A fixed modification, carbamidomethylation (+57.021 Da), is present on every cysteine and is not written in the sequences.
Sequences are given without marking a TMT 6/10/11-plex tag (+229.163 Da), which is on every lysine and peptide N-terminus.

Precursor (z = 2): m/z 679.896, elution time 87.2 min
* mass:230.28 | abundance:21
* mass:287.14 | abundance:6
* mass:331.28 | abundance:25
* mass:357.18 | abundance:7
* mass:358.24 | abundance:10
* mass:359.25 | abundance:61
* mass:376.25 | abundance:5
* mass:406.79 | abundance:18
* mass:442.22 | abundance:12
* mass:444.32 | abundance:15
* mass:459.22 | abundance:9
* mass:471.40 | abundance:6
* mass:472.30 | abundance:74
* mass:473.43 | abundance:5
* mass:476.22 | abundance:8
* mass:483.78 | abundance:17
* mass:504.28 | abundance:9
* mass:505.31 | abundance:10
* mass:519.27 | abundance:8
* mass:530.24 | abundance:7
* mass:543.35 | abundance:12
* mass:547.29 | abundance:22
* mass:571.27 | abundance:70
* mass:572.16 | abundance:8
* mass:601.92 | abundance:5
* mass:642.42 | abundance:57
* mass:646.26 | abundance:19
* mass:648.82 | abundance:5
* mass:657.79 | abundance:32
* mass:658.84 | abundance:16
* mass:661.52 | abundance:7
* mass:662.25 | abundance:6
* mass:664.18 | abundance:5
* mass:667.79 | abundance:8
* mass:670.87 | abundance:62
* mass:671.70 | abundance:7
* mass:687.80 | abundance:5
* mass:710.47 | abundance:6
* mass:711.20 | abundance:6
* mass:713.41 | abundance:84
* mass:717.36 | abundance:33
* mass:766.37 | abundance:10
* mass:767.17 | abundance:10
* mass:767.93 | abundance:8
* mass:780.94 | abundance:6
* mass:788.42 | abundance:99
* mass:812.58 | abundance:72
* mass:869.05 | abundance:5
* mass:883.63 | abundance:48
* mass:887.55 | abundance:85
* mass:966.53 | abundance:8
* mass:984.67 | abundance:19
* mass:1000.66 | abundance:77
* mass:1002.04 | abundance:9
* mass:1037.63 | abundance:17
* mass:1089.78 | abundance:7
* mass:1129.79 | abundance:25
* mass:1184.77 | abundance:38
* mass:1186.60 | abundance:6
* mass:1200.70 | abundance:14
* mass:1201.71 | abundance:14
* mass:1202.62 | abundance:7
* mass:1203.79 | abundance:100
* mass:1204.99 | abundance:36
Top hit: ELVAAVATAER (confidence 0.99)
Theoretical neutral mass: 1357.7768 Da
Matched intensity: 69%
Backbone bonds with an ion: 9 of 10
Species: Paratrimastix pyriformis
Observed mass: 1357.777 Da
Ion assignments:
476.22 → y4
547.29 → y5
646.26 → y6
717.36 → y7
788.42 → y8
887.55 → y9
1000.66 → y10
359.25 → b1
472.30 → b2
571.27 → b3
642.42 → b4
713.41 → b5
812.58 → b6
883.63 → b7
984.67 → b8
1184.77 → b10
287.14 → y2-17
357.18 → y3-18
358.24 → y3-17
459.22 → y4-17
530.24 → y5-17
966.53 → b8-18
1037.63 → b9-18
331.28 → a1
444.32 → a2
543.35 → a3
670.87 → prec-18(2+)
473.43 → b2+i
572.16 → b3+i

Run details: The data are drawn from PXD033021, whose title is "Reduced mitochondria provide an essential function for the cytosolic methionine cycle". The analysed material came from Paratrimastix pyriformis. Sample details: material: cells; tmt channels: differential centrifugation subcellular fractions (LOPIT). Proteins were subjected to digestion with trypsin. Fragmentation by CID; spectra measured on Orbitrap Fusion. MS2 resolution: low (0.5 m/z tolerance).